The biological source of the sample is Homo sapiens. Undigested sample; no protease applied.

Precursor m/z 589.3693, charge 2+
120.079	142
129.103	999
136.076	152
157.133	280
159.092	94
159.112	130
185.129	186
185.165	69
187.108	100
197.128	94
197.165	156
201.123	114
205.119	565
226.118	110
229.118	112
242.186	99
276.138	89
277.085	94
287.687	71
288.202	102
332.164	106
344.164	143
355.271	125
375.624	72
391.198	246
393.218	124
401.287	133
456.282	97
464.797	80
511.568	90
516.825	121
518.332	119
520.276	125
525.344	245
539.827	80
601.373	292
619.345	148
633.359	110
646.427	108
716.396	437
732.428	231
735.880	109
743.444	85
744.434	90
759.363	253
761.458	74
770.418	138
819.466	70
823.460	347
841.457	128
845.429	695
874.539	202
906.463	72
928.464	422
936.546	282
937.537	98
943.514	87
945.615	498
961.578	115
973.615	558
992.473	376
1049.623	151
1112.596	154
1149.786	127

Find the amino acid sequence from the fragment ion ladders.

The neutral mass calculated from the precursor m/z 589.3693 and charge 2+ is 1176.724 Da.

y series, C-terminal residue first, counted from water plus a proton (19.018):
y2 205.119: +186.101 = a mass that would fit S + V
y(n) 823.460: +618.341 = a gap (residues unknown)
y(n) 936.546: +113.086 = L/I
y(n) 1049.623: +113.077 = L/I
Remainder from the last y ion to MH+: 128.11 = K

b ladder, starting at 1.007 for a proton, read from the N-terminus:
b2 242.186: +241.179 = a mass that would fit K + L/I
b3 355.271: +113.085 = L/I
b4 518.332: +163.061 = Y
b5 646.427: +128.095 = K
b6 761.458: +115.031 = D
b7 874.539: +113.081 = L/I
b8 973.615: +99.076 = V
From the last b ion to the whole peptide (MH+ - H2O): 186.11 = a mass that would fit S + V

Putting the steps together: KLLYKDLV<186.101>. This is not a full sequence. L stands for leucine or isoleucine, which have the same mass.

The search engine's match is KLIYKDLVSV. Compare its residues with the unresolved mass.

SV accounts for the 186.101 gap (calc. 186.100).
The peptide's calculated mass is 1176.712 Da.

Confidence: 0.99
Peak annotations: y2 +SV at 205.119, y7 at 823.460, y8 +I at 936.546, y9 +L at 1049.623, b2 +KL at 242.186, b3 +I at 355.271, b4 +Y at 518.332, b5 +K at 646.427, b6 +D at 761.458, b7 +L at 874.539, b8 +V at 973.615, y2-H2O at 187.108, b6-H2O at 743.444, b6-NH3 at 744.434, a8 at 945.615, internal KDLV at 456.282, internal IYKD at 520.276, imm(Y) at 136.076